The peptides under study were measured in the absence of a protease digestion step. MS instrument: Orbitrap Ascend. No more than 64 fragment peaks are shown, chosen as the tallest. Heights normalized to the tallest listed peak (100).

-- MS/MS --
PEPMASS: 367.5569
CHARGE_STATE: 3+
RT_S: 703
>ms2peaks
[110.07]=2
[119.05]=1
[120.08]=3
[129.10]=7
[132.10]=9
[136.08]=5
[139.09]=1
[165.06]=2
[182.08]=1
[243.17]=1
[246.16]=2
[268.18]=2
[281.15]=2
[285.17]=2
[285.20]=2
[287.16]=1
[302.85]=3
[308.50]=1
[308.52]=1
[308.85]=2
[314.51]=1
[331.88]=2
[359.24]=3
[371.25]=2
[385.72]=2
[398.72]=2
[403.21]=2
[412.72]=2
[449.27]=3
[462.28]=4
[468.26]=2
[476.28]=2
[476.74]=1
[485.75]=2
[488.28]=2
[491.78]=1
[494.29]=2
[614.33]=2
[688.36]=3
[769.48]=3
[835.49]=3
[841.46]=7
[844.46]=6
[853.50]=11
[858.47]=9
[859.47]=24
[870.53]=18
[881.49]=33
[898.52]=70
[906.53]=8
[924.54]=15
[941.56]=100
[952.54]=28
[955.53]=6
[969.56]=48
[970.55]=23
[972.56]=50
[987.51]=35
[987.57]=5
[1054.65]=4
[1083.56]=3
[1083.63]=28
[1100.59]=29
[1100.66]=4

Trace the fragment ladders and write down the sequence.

A precursor at m/z 367.5569 with charge 3+ means a neutral mass of 1099.649 Da.

The y series is read from the C-terminus and starts from water plus a proton (19.018):
y1 132.10: +113.08 = L/I
y(n) 688.36: +556.26 = an unread stretch
y(n) 844.46: +156.10 = R
y(n) 972.56: +128.10 = K
Subtract the last y ion from the whole peptide (MH+): 128.10 = K

Here is the b series, read from the N-terminus and starting from a proton (1.007):
b(n) 769.48: +768.47 = an unread stretch
b(n) 898.52: +129.04 = E
b(n) 969.56: +71.04 = A
From the last b ion up to MH+ less water: 113.09 = L/I

b 769.48 plus y 688.36 differs from the neutral mass plus two protons by 356.18 = an unread stretch

These steps get as far as KKR[gap 356.18]EAL, leaving the gaps open. L is written for L/I.

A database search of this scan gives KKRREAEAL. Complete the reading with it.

Gap 356.18 -> REA (356.181)
Total: 1099.646 Da calculated, 1099.649 Da from the precursor.

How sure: firm
Peak identities: a8 = 941.56, b7 = 898.52, y8 = 972.56, b8 = 969.56, b7-NH3 = 881.49, b8-NH3 = 952.54, a7 = 870.53, y1 = 132.10, b2^2 = 129.10, y8-NH3 = 955.53, y7 = 844.46, b6 = 769.48, y6 = 688.36, b4^2 = 285.20, b8-H2O^2 = 476.28